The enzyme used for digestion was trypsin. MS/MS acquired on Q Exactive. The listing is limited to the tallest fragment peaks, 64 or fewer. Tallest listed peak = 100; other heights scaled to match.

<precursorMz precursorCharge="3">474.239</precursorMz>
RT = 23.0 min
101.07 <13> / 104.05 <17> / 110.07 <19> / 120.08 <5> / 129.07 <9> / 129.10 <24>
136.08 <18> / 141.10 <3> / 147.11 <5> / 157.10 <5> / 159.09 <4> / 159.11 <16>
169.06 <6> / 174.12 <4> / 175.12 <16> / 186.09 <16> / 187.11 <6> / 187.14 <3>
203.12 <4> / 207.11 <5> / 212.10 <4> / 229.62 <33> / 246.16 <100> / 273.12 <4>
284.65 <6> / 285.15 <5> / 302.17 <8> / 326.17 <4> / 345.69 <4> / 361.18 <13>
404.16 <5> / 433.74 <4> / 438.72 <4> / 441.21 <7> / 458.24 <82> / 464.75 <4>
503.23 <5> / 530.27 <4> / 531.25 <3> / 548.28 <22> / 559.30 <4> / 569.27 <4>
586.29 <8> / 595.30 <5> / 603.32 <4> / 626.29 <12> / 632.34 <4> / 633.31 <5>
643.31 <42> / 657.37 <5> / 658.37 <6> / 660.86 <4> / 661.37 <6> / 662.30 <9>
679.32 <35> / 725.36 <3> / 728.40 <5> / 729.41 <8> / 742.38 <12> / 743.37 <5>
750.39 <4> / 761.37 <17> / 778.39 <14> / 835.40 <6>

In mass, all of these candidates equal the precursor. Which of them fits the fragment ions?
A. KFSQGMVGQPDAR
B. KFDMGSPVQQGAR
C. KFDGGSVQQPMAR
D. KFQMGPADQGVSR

Answer: A (KFSQGMVGQPDAR).

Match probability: 99%
Peaks accounted for: 101.07 -> immonium Q, 104.05 -> immonium M, 120.08 -> immonium F, 129.10 -> int(VG-28), 157.10 -> int(VG), 175.12 -> y1, 186.09 -> int(QG), 229.62 -> y4^2, 246.16 -> y2, 273.12 -> int(SQG), 284.65 -> y5-18^2, 285.15 -> int(VGQ), 361.18 -> y3, 404.16 -> int(SQGM), 441.21 -> y4-17, 458.24 -> y4, 530.27 -> b5-18, 531.25 -> b5-17, 548.28 -> b5, 569.27 -> y5-17, 586.29 -> y5, 626.29 -> y6-17, 643.31 -> y6, 662.30 -> b6-17, 679.32 -> b6, 725.36 -> y7-17, 742.38 -> y7, 750.39 -> a7, 778.39 -> b7, 835.40 -> b8